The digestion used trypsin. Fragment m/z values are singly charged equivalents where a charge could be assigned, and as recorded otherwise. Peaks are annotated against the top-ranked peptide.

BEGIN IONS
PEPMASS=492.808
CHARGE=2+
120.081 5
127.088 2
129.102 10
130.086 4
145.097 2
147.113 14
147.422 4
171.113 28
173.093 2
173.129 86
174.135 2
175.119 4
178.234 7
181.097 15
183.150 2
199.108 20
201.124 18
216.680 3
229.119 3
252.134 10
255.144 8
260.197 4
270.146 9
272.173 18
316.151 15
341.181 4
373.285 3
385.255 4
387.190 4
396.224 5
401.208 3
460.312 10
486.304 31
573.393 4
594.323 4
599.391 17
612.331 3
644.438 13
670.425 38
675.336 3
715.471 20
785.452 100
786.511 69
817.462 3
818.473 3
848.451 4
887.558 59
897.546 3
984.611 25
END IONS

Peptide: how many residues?
It contains 10 residues.

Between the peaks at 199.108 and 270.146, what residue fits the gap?
The gap equals 71.038 and corresponds to alanine (A), which has a residue mass of 71.037.

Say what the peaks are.
ion	m/z
y1+	147.11
y2+	260.20
y3+	373.29
y4+	460.31
y5+	573.39
y6+	644.44
y7+	715.47
y8+	786.51
y9+	887.56
b2+	199.11
b3+	270.15
b4+	341.18
b7+	612.33
y1-H2O+	129.10
y1-NH3+	130.09
b2-H2O+	181.10
b3-H2O+	252.13
b7-H2O+	594.32
a2+	171.11
precursor+	984.61
internal-TA-CO	145.10
internal-TA	173.09
internal-LS-CO	173.13
internal-LS	201.12

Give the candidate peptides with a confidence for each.
PTAAALSLIK - 99%

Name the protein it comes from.
Glycerol-3-phosphate dehydrogenase [NAD(+)] (LOC118268149, A0A9R0D2Z8, Spodoptera frugiperda), residues 115 to 124 (not unique: other genes encoding it, 2).

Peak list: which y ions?
y1, y2, y3, y4, y5, y6, y7, y8 and y9.

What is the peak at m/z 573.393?
m/z 573.393 is due to y5+, that is, the last 5 residues (LSLIK), charge 1+.

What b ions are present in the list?
b2, b3, b4 and b7.